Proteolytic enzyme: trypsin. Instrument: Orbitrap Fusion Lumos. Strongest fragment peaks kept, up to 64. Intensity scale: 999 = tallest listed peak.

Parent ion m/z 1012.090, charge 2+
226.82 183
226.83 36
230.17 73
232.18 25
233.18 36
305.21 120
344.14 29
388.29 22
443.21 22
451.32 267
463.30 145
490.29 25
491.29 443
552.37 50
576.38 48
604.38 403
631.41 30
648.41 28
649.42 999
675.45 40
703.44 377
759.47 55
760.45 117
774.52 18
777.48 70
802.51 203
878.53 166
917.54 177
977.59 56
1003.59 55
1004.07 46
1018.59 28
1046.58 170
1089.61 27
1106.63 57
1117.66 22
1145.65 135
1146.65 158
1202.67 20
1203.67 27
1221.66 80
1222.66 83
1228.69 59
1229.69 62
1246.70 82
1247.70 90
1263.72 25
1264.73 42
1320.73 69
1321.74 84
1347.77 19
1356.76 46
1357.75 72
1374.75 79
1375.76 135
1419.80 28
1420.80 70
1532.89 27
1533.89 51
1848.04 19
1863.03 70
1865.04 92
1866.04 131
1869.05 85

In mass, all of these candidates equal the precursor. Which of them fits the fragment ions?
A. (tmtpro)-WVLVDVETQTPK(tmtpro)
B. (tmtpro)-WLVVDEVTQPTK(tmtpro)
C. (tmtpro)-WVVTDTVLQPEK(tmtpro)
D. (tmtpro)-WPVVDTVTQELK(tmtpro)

B

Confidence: 99%
Annotation:
451.32,y1
552.37,y2
649.42,y3
777.48,y4
878.53,y5
977.59,y6
1106.63,y7
1221.66,y8
1320.73,y9
1419.80,y10
1532.89,y11
491.29,b1
604.38,b2
703.44,b3
802.51,b4
917.54,b5
1046.58,b6
1145.65,b7
1246.70,b8
1374.75,b9
631.41,y3-H2O
759.47,y4-H2O
760.45,y4-NH3
1089.61,y7-NH3
1228.69,b8-H2O
463.30,a1
576.38,a2
675.45,a3
774.52,a4
1018.59,a6
1117.66,a7
344.14,internal VDE
443.21,internal VVDE
305.21,whole tag
1146.65,b7 isotope
1222.66,y8 isotope
1229.69,b8-H2O isotope
1247.70,b8 isotope
1321.74,y9 isotope